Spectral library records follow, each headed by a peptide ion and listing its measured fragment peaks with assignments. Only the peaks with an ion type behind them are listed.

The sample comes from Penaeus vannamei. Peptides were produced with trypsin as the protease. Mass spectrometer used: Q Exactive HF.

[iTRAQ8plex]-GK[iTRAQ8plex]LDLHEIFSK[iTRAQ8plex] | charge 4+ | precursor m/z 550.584
<peaks>
102.055 8 [imm(E)]
110.071 100 [imm(H)]
380.194 4 [internal-LHE]
424.932 26 [b6^3+]
451.316 38 [y1]
467.947 42 [b7^3+]
505.646 4 [b8^3+]
511.824 53 [b4^2+]
538.350 21 [y2]
568.366 46 [b5^2+]
636.898 9 [b6^2+]
685.416 21 [y3]
701.419 7 [b7^2+]
798.509 7 [y4]
927.545 4 [y5]
</peaks>
Posterior probability: 0.99

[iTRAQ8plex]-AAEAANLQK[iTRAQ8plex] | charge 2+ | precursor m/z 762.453
<peaks>
101.071 6 [imm(Q)]
348.254 11 [a1]
376.246 100 [b1]
419.290 11 [a2]
447.284 33 [b2]
451.315 83 [y1]
562.348 16 [y2-NH3]
576.329 40 [b3]
579.378 15 [y2]
647.366 34 [b4]
692.471 12 [y3]
718.398 25 [b5]
753.446 7 [parent-H2O^2+]
753.951 13 [parent-NH3^2+]
806.512 12 [y4]
832.448 43 [b6]
877.543 10 [y5]
948.580 16 [y6]
1073.595 20 [b8]
1077.614 10 [y7]
1148.656 23 [y8]
</peaks>
Posterior probability: 0.99